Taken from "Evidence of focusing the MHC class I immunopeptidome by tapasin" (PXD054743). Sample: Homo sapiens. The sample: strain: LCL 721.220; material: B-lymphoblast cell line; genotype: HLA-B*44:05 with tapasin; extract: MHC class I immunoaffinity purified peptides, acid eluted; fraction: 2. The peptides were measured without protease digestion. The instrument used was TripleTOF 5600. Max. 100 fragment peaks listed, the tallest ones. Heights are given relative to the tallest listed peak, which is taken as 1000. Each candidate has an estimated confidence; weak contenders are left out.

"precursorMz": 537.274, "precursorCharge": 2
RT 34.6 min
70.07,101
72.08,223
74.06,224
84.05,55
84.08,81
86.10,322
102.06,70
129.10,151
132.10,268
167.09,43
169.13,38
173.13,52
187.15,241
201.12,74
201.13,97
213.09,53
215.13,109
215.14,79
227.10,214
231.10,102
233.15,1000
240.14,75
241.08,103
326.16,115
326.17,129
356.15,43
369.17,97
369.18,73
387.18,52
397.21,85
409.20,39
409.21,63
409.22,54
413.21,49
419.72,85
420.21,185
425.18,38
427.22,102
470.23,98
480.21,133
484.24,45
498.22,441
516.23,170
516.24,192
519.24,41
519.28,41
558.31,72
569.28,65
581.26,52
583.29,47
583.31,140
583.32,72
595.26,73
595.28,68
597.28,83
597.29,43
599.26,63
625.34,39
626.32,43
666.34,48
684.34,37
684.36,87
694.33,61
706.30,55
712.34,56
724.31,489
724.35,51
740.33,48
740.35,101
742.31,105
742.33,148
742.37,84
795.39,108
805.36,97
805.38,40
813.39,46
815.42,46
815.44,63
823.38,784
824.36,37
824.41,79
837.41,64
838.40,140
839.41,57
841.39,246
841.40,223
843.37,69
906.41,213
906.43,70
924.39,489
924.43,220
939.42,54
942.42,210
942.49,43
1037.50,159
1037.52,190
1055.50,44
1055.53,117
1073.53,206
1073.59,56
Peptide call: EEKEPEVTI
Estimated probability: 99%
Modified residues: none | Chemical formula: C46H76N10O19 | Calculated mass: 1072.5288 Da | Bonds covered: 6 of 8 | Order not fixed by the main ion series: P5-E6
Fragment assignments: y1 at 132.10, y2 at 233.15, y5 at 558.31, y7 at 815.44, b3 at 387.18, b4 at 516.23, b6 at 742.33, b7 at 841.39, b8 at 942.42, y2-H2O at 215.14, b2-H2O at 241.08, b3-H2O at 369.18, b4-H2O at 498.22, b5-H2O at 595.28, b6-H2O at 724.31, b7-H2O at 823.38, b7-NH3 at 824.36, b8-H2O at 924.43, a2 at 231.10, a7 at 813.39, parent at 1073.53, internal VT-CO at 173.13, internal VT at 201.12, internal EP at 227.10, internal PEVT at 427.22, internal EKEP at 484.24, imm(P) at 70.07, imm(L/I) at 86.10